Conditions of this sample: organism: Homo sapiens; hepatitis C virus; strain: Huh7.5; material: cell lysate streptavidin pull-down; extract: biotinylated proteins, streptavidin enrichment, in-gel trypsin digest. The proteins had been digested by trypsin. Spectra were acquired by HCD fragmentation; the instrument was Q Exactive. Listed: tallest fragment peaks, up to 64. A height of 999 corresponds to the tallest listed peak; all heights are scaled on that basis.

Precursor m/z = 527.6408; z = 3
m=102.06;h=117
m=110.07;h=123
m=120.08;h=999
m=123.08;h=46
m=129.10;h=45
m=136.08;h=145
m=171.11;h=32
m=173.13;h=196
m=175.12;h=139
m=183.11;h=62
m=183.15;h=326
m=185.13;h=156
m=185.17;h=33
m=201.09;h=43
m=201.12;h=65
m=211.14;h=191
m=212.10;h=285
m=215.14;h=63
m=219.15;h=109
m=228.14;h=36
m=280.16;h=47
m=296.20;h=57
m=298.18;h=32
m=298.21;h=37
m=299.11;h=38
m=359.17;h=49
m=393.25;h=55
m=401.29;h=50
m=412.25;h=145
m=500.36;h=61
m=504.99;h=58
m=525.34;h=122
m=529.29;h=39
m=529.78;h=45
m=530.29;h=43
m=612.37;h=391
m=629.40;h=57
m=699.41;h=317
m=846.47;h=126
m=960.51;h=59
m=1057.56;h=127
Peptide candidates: {"ISLPLPNFSSLNLR[+10.0083]": "99%"}
PTMs: a heavy SILAC label on R14
Calculated mass: 1579.8961 Da
Precursor error: +2.8 ppm
Share of listed intensity explained: 75%
Cleavages seen: 10 of 13
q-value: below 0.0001
Protein: Vimentin (VIM, P08670)
Marked peaks: Imm-F (120.08); y5 (612.37); internal LP-CO (183.15); y6 (699.41); internal PN (212.10); a2 (173.13); internal LP (211.14); y1 (185.13); y3 (412.25); y9 (1057.56); y7 (846.47); y4 (525.34); b2 (201.12); b2-H2O (183.11); y8 (960.51); b3-H2O (296.20); b4-H2O (393.25); internal PNF (359.17); y9²⁺ (529.29); y2 (298.21); internal LN (228.14); y5-NH3²⁺ (298.18)